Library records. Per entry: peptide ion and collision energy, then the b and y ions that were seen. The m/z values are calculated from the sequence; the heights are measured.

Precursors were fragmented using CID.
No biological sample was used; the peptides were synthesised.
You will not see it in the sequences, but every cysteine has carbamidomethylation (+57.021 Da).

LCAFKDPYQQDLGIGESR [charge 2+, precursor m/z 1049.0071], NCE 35
```text
345.159[50] <b3>
391.194[20] <y3>
448.215[70] <y4>
492.228[40] <b4>
561.299[20] <y5>
618.321[120] <y6>
620.323[40] <b5>
731.405[380] <y7>
735.349[300] <b6>
803.397[80] <y14^2+>
846.432[90] <y8>
876.931[90] <y15^2+>
912.450[100] <y16^2+>
974.490[100] <y9>
992.465[40] <y17^2+>
995.466[40] <b8>
1102.549[60] <y10>
1123.524[40] <b9>
1251.583[30] <b10>
1265.612[40] <y11>
1362.665[999] <y12>
1366.610[180] <b11>
1477.692[320] <y13>
1479.694[110] <b12>
1536.715[10] <b13>
1605.787[50] <y14>
1649.799[50] <b14>
1752.855[10] <y15>
1823.892[10] <y16>
1835.863[30] <b16>
```

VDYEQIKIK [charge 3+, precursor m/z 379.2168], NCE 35
```text
215.103[120] <b2>
461.274[999] <y7^2+>
518.787[939] <y8^2+>
629.434[10] <y5>
```

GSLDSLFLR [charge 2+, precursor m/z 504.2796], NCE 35
```text
175.119[235] <y1>
258.145[88] <b3>
288.203[397] <y2>
373.172[338] <b4>
375.711[44] <y6^2+>
432.253[485] <y7^2+>
435.271[999] <y3>
460.204[220] <b5>
475.769[73] <y8^2+>
548.355[338] <y4>
573.288[411] <b6>
635.388[500] <y5>
720.356[191] <b7>
750.414[779] <y6>
833.440[235] <b8>
863.499[162] <y7>
```

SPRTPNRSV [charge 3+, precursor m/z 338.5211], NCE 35
```text
185.092[59] <b2>
205.118[59] <y2>
221.624[118] <b4^2+>
270.150[59] <b5^2+>
286.661[490] <y5^2+>
327.172[333] <b6^2+>
361.219[157] <y3>
405.222[98] <b7^2+>
415.236[999] <y7^2+>
442.241[274] <b4>
448.738[137] <b8^2+>
463.762[960] <y8^2+>
475.262[157] <y4>
572.315[98] <y5>
```